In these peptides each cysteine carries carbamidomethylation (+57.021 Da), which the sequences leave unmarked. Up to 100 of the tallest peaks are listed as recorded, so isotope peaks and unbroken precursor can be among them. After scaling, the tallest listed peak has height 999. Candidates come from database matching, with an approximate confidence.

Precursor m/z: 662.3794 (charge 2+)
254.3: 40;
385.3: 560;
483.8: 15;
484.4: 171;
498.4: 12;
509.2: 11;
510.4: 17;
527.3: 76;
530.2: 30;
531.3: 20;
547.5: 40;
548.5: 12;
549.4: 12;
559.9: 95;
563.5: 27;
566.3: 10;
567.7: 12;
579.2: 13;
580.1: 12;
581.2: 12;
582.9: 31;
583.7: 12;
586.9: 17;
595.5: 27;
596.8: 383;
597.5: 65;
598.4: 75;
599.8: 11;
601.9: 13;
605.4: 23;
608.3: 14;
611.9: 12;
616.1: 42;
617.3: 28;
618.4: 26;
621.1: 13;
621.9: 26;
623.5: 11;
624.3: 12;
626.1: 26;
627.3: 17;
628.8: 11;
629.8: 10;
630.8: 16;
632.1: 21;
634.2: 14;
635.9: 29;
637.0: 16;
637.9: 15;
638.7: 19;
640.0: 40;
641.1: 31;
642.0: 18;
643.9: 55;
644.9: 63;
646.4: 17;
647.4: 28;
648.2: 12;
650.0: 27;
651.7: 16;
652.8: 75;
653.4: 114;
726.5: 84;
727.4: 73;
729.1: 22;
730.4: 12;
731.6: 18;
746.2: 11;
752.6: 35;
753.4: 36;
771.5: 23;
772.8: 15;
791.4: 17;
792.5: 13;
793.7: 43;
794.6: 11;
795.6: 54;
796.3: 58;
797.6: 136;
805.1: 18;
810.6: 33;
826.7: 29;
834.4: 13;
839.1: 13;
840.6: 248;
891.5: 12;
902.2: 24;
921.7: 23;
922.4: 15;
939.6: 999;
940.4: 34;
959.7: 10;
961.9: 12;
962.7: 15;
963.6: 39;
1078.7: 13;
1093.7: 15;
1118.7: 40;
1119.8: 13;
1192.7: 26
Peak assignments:
y4	385.3
y5	484.4
y6	597.5
y7	726.5
y8	797.6
b5	527.3
b6	598.4
b7	727.4
b8	840.6
b9	939.6
b9-H2O	921.7
precursor-H2O 2+	653.4
Match: IDQGIAELVPGVL
Confidence in the match: confident
Molecular formula: C60H102N14O19
Monoisotopic mass: 1322.7446 Da
Explained intensity: 52%
Bonds covered: 5 of 12
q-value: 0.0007
Taxon: Homo sapiens
Precursor neutral mass: 1322.744 Da
Stretches of unproven order: I1-I5, P10-L13

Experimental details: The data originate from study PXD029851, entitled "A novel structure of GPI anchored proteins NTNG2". Organism(s): Homo sapiens. The peptides result from digestion with chymotrypsin. These spectra were measured on LTQ Orbitrap Velos. MS2 resolution: low (0.5 m/z tolerance).